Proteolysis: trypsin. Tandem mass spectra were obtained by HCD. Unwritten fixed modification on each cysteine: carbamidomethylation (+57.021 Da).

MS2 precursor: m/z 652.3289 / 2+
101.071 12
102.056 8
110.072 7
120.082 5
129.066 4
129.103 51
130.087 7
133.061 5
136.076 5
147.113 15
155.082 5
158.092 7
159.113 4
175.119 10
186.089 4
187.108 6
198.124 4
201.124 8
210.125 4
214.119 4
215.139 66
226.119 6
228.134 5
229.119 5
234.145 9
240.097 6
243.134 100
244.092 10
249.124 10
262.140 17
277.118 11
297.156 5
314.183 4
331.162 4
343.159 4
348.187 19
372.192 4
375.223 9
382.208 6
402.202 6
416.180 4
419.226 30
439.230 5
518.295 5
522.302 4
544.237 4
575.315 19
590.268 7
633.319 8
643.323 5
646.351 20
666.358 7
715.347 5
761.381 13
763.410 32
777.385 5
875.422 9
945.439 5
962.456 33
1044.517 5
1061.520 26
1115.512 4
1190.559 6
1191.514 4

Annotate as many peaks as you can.
147.113 = y1, 234.145 = y2, 348.187 = y3, 419.226 = y4, 518.295 = y5, 575.315 = y6, 646.351 = y7, 761.381 = y8, 875.422 = y9, 962.456 = y10, 1061.520 = y11, 1190.559 = y12, 243.134 = b2, 129.103 = y1-H2O, 130.087 = y1-NH3, 331.162 = y3-NH3, 402.202 = y4-NH3, 372.192 = y8-H2O++, 945.439 = y10-NH3, 215.139 = a2, 643.323 = p-H2O++, 101.071 = int AG-CO, 129.066 = int AG, 158.092 = int AN-CO, 159.113 = int VS-CO, 186.089 = int AN, 187.108 = int VS, 201.124 = int EV-CO, 228.134 = int AGV, 229.119 = int EV, 244.092 = int DAG, 343.159 = int DAGV, 416.180 = int VSND, 102.056 = imm E

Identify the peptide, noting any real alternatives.
IEVSNDAGVANSK
Certainty: high

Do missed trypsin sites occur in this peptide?
No site was missed.

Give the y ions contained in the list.
y1, y2, y3, y4, y5, y6, y7, y8, y9, y10, y11 and y12.

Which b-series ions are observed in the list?
b2.

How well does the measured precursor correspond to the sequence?
Against the calculated m/z of 652.3281, the error is +1.3 ppm.